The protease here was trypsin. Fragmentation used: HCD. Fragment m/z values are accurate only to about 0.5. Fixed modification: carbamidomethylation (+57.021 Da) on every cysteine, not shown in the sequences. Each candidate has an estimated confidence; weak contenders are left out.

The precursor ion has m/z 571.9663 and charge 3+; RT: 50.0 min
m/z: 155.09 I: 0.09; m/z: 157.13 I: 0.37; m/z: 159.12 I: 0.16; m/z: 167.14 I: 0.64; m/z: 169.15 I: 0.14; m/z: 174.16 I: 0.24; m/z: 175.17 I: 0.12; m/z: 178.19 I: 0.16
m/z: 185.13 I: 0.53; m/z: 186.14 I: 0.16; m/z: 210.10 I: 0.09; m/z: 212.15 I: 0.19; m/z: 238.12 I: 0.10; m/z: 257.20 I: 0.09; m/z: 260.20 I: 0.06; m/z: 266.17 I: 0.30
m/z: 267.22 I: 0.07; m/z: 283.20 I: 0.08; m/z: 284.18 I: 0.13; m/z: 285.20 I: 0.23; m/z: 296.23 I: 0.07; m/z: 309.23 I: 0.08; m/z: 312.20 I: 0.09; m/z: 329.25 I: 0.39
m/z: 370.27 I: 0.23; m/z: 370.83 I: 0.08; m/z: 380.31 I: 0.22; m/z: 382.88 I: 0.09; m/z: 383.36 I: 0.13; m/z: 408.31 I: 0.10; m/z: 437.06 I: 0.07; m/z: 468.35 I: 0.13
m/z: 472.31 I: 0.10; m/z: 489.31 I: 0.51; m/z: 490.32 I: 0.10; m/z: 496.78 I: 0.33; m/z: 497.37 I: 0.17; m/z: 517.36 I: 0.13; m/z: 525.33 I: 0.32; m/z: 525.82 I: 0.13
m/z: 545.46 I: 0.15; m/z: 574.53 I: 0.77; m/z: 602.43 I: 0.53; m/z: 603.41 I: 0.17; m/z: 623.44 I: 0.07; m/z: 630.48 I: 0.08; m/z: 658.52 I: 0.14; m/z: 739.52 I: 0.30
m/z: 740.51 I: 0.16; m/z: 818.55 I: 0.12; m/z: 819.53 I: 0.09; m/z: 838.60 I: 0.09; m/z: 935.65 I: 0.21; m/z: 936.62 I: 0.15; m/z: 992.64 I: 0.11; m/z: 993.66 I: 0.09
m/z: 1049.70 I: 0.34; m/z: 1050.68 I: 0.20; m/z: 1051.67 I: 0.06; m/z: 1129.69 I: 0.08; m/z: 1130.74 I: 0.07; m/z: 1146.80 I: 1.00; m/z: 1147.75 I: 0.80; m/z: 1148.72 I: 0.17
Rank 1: VGQPSVPGGPVHLCPGR (99%)
PTMs: only the fixed ones | Calculated monoisotopic mass: 1712.8781 Da | Precursor error: -0.6 ppm | Bonds covered: 12 of 16 | Peptide ends: one end was not made by the enzyme | Order not shown by the fragments: V1-G2, P4-S5, P15-R17
Fragment ions: b2 at 157.13; a3 at 257.20; b3 at 285.20; y3-17 at 312.20; y3 at 329.25; y6^2 at 370.27; y11^3 at 383.36; y8^2 at 468.35; y4-17 at 472.31; y4 at 489.31; y4 isotope at 490.32; y9^2 at 496.78; y10^2 at 525.33; y5 at 602.43; y5 isotope at 603.41; y12^2 at 623.44; y6 at 739.52; y6 isotope at 740.51; y7 at 838.60; y8 at 935.65; y8 isotope at 936.62; y9 at 992.64; y10 at 1049.70; y10 isotope at 1050.68; y11-17 at 1129.69; y11-17 isotope at 1130.74; y11 at 1146.80; y11 isotope at 1147.75